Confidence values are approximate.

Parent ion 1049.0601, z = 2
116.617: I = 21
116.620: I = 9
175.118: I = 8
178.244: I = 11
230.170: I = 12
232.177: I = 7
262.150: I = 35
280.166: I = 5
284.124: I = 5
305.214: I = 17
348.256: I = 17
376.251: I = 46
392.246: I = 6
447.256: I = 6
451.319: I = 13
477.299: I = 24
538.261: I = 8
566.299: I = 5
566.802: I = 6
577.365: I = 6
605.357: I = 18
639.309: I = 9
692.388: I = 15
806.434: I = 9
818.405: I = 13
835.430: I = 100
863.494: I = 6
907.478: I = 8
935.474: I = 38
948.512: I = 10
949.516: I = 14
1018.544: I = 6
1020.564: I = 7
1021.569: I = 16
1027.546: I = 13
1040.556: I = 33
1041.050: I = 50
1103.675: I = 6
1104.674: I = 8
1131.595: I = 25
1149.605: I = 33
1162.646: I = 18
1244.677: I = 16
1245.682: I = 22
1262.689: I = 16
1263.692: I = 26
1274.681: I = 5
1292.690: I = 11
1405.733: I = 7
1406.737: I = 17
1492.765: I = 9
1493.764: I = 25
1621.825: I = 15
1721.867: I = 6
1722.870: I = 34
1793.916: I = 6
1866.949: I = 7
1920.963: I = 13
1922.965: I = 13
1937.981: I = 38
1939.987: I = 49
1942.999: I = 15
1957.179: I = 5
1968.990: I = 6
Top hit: [TMTpro]-ATQSNEITIPVTFESR
Conf.: 0.99
Modified residues: a TMTpro tag on the N-terminus; Calculated monoisotopic mass: 2096.1074 Da; Explained intensity: 57%; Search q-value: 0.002; From protein: Heat shock protein beta-1 (HSPB1, P04792); Location: 173-188; Taxon: Homo sapiens; Neutral mass: 2096.106 Da; Peptide ends: one end was not made by the enzyme
Annotated peaks: y1 (175.118), y2 (262.150), y4 (538.261), y5 (639.309), y7 (835.430), y8 (948.512), y10 (1162.646), y12 (1405.733), y13 (1492.765), y15 (1721.867), b1 (376.251), b2 (477.299), b3 (605.357), b4 (692.388), b5 (806.434), b6 (935.474), b8 (1149.605), b9 (1262.689), y7-NH3 (818.405), b8-H2O (1131.595), b9-H2O (1244.677), a1 (348.256), a3 (577.365), a6 (907.478), precursor-NH3^2+ (1040.556), cleaved tag (305.214), precursor-NH3^2+ iso1 (1041.050), b9-H2O iso1 (1245.682)

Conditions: Sample: Homo sapiens. The proteins were cleaved with trypsin. MS/MS on Orbitrap Fusion Lumos, fragmentation by HCD.